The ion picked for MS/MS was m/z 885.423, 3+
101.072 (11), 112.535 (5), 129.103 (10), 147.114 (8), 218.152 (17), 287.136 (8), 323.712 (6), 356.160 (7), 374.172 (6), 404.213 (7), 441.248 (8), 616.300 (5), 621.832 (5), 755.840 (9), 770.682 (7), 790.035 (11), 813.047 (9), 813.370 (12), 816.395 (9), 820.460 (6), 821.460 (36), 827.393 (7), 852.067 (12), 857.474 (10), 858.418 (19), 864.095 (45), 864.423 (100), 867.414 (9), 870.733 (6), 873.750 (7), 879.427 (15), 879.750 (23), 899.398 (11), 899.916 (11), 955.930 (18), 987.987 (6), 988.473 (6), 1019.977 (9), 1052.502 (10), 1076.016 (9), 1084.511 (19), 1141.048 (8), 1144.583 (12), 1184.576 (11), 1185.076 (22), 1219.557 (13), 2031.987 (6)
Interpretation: TGQSIEKITADTDRDHYM[+15.9949]TAGEAK (0.90)
Mods: oxidation on M18 | Calculated mass: 2653.2290 Da | Matched intensity: 68% | Bond coverage: 11 of 23 | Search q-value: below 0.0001 | Stretches of unproven order: T1-Q3, T9-D11, T12-D15, H16-A20, G21-E22
Explained peaks: 101.072 (imm Q), 129.103 (y1-H2O+), 147.114 (y1+), 218.152 (y2+), 287.136 (b3+), 356.160 (b4-H2O+), 374.172 (b4+), 404.213 (y4+), 616.300 (b6+), 755.840 (y13++), 816.395 (b15++), 857.474 (b8+), 864.095 (precursor-CH4SO+++), 864.423 (precursor-CH4SO+++ isotope), 879.427 (precursor-H2O+++), 879.750 (precursor-NH3+++), 899.398 (y16++), 955.930 (y17++), 987.987 (y18-CH4SO++), 1019.977 (y18++), 1052.502 (y19-CH4SO++), 1076.016 (y19-NH3++), 1084.511 (y19++), 1141.048 (y20++), 1144.583 (b11+), 1184.576 (y21++), 1185.076 (y21++ isotope)

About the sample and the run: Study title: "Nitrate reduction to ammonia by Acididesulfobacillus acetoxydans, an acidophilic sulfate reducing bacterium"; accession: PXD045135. Origin (species): Acididesulfobacillus acetoxydans. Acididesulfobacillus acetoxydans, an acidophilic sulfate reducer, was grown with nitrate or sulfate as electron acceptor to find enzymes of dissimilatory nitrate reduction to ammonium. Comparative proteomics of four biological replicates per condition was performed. Sample conditions: strain: DSM 29876; material: cells; medium: anoxic basal medium with glycerol and yeast extract; time: mid-exponential phase; treatment: sulfate as electron acceptor (20 mM sulfate). Proteolysis: trypsin. Spectra from Orbitrap Exploris 480, fragmentation method HCD.